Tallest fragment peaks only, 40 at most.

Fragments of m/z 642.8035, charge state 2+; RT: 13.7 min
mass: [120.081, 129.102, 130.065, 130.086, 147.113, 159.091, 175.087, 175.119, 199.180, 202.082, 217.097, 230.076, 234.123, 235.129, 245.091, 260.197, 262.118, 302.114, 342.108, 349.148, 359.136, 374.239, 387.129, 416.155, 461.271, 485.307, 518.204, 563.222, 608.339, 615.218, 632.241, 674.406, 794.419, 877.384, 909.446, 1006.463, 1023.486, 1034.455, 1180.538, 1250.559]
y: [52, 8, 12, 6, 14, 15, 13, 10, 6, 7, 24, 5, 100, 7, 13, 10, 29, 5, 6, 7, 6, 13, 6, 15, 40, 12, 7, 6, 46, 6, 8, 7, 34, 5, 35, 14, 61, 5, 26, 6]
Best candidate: NFNDWFSNIK
Match probability: 99%
Modifications: none | Molecular formula: C60H81N15O17 | Calculated monoisotopic mass: 1283.5935 Da | Precursor mass error: -0.8 ppm | Residues whose order the peaks leave open: N1-F2
Fragment assignments: a2 234.123, y8 1023.486, imm. F 120.081, y5 608.339, y4 461.271, y7 909.446, y6 794.419, b2 262.118, imm. W 159.091, NDW internal 416.155, y1 147.113, y8-NH3 1006.463, y3 374.239, b2-NH3 245.091, y2 260.197, y1-H2O 129.102, a2 isotope 235.129, SN internal 202.082, FSN internal 349.148, FNDW internal 563.222, y1-NH3 130.086, b3-NH3 359.136, ND internal 230.076, DW internal 302.114

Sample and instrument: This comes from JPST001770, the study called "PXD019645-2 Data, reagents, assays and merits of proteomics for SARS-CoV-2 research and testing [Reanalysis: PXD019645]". The proteins were cleaved with trypsin. Acquisition was done on Orbitrap Fusion Lumos.